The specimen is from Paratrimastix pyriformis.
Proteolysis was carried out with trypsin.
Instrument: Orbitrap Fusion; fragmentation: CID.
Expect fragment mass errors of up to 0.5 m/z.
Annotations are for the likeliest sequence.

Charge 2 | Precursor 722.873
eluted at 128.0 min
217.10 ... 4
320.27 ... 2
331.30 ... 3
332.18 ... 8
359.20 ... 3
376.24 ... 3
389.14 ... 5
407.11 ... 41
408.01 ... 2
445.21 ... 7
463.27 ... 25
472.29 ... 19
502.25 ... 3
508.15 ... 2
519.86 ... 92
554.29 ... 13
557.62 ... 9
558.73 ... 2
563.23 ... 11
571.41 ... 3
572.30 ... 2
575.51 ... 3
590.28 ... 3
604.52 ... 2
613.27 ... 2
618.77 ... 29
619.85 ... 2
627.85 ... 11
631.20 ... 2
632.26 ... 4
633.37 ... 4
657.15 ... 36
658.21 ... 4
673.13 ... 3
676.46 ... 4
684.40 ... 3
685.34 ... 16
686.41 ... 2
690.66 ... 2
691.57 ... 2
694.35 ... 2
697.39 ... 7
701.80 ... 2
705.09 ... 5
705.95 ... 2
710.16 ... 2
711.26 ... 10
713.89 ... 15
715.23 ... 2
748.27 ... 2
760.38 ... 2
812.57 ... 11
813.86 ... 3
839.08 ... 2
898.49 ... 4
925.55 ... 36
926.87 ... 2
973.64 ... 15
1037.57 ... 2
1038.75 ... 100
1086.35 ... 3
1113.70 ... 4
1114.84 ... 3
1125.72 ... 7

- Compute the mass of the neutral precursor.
  Neutral mass = 2 × (m/z − 1.00728) = 1443.731 Da.

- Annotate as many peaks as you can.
  407.11 (y4), 973.64 (y9), 359.20 (b1), 472.29 (b2), 697.39 (b4), 812.57 (b5), 925.55 (b6), 1038.75 (b7), 1125.72 (b8), 389.14 (y4-H2O), 502.25 (y5-H2O), 331.30 (a1), 713.89 (precursor-H2O²⁺), 408.01 (y4 iso1)

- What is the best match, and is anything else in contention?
  [+229.1629]-ELPQDLLSEDG, probability 99%